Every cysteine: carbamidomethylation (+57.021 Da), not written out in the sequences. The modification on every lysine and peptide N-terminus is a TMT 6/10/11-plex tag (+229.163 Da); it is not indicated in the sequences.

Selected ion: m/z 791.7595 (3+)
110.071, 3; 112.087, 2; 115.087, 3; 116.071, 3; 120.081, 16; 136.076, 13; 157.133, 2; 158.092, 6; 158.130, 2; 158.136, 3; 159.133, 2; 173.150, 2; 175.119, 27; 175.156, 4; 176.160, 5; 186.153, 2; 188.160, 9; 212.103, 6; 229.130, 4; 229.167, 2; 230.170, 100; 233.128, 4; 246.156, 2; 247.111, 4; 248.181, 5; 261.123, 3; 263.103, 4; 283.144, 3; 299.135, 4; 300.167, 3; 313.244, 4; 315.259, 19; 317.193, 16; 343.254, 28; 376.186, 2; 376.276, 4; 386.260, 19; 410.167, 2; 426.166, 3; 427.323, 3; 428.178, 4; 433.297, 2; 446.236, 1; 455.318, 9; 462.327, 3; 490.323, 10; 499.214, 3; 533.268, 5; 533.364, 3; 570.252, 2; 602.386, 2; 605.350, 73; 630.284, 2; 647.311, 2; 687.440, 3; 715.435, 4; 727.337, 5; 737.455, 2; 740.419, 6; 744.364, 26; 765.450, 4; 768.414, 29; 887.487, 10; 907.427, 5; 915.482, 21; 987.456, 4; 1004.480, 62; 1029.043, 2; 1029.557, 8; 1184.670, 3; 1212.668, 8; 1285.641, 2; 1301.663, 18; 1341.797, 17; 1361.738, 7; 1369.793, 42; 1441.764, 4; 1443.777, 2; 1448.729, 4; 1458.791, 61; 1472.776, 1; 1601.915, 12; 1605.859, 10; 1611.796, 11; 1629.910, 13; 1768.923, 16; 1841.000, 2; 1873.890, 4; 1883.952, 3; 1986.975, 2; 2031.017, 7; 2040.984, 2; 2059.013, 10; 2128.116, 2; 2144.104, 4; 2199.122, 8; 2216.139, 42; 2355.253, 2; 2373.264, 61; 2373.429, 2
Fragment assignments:
| m/z | ion |
|---|---|
| 112.087 | R-NH3 immonium |
| 120.081 | F immonium |
| 136.076 | Y immonium |
| 158.092 | y_1-NH3 |
| 175.119 | y_1 |
| 212.103 | internal PN |
| 229.130 | y_2-NH3 |
| 230.170 | tag ion |
| 233.128 | internal PY-CO |
| 246.156 | y_2 |
| 261.123 | internal PY |
| 263.103 | internal FD |
| 299.135 | internal PNS |
| 300.167 | y_3-NH3 |
| 315.259 | a_1 |
| 317.193 | y_3 |
| 343.254 | b_1 |
| 426.166 | internal FDY |
| 427.323 | internal PK-CO |
| 428.178 | internal PNSE |
| 446.236 | y_4 |
| 455.318 | internal PK |
| 462.327 | a_2 |
| 490.323 | b_2 |
| 499.214 | internal PNSEA |
| 533.268 | y_5 |
| 570.252 | internal PNSEAA |
| 602.386 | internal FPK |
| 605.350 | b_3 |
| 630.284 | y_6-NH3 |
| 647.311 | y_6 |
| 715.435 | internal PKPY |
| 727.337 | y_7-NH3 |
| 740.419 | a_4 |
| 744.364 | y_7 |
| 765.450 | internal YFPK |
| 768.414 | b_4 |
| 887.487 | a_5 |
| 907.427 | y_8 |
| 915.482 | b_5 |
| 987.456 | y_9-NH3 |
| 1004.480 | y_9 |
| 1029.043 | b_13^2 |
| 1341.797 | a_7 |
| 1361.738 | y_10 |
| 1369.793 | b_7 |
| 1441.764 | y_11-NH3 |
| 1458.791 | y_11 |
| 1601.915 | a_9 |
| 1605.859 | y_12 |
| 1629.910 | b_9 |
| 1768.923 | y_13 |
| 1841.000 | b_11 |
| 1883.952 | y_14 |
| 2031.017 | y_15 |
| 2128.116 | b_14 |
| 2373.264 | precursor |
Sequences that fit: {"LFDYFPKPYPNSEAAR": 0.99}
Modifications: only the fixed ones
Mass error: -0.2 ppm
Intensity explained: 78%
Bond coverage: 15 of 15
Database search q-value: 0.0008
Protein: Cytochrome c1, heme protein, mitochondrial (CYC1, P08574)
Residues: 171-186
Precursor neutral mass: 2372.257 Da
Residues the ladder does not order: none

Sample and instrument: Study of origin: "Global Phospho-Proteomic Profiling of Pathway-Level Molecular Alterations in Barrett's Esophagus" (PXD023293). Derived from Homo sapiens. Experimental condition: material: esophageal biopsy; multiplexed: Barrett's esophagus, paired adjacent normal and non-Barrett's control biopsies. Protease for the digest: trypsin. Instrument of acquisition: Q Exactive HF-X. Fragment m/z values are singly charged equivalents where a charge could be assigned, and as recorded otherwise.